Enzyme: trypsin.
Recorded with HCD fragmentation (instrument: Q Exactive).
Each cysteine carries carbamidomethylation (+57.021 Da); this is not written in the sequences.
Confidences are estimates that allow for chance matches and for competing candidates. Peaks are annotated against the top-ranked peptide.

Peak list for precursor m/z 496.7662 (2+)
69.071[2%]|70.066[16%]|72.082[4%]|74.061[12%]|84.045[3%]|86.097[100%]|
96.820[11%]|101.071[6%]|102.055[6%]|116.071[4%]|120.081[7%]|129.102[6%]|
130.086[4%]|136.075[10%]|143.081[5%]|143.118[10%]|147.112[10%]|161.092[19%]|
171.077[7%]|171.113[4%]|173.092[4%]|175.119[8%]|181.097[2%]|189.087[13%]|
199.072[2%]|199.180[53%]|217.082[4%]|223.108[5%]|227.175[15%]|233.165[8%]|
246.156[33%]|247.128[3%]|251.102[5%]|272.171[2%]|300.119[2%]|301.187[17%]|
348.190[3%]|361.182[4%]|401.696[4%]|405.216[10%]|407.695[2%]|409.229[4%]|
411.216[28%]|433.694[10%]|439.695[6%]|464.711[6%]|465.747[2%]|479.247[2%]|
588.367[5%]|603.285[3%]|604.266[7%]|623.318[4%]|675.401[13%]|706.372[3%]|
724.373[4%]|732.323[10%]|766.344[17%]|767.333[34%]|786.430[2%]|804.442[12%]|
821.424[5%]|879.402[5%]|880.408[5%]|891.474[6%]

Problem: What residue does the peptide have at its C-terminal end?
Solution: Residue: lysine (K).

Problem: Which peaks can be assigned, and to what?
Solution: 74.061 -> a1, 84.045 -> imm. E-H2O, 86.097 -> imm. L/I, 101.071 -> imm. Q, 102.055 -> imm. E, 129.102 -> y1-H2O, 130.086 -> y1-NH3, 147.112 -> y1, 161.092 -> a2, 171.077 -> b2-H2O, 189.087 -> b2, 300.119 -> b3-H2O, 588.367 -> y5, 675.401 -> y6, 786.430 -> y7-H2O, 804.442 -> y7, 891.474 -> y8

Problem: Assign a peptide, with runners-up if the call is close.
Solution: TSESSQLLK
Probability: 99%
Next best: n/a

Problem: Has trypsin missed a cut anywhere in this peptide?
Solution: Missed cleavages: none.